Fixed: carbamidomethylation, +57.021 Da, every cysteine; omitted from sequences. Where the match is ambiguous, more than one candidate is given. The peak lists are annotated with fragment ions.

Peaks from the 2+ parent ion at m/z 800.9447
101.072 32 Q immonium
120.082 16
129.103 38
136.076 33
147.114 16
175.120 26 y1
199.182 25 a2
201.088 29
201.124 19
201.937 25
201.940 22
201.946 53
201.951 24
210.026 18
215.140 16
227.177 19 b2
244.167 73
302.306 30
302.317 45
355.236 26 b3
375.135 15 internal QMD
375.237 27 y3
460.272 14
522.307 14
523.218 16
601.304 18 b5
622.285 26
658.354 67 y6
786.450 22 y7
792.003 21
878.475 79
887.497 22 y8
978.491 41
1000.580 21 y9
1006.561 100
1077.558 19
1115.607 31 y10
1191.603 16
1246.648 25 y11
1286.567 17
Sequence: LLQMDLTKPADISR
Estimated probability: 0.99
Chemical formula: C69H121N19O22S
Cleavages seen: 9 of 13
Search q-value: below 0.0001
Observed mass: 1599.875 Da
Order not fixed by the main ion series: P9-D11, I12-S13

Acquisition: Species of origin: Bos taurus. Sample conditions: material: in vitro matured oocytes (pool of 200). Enzyme: trypsin. Measured on Q Exactive.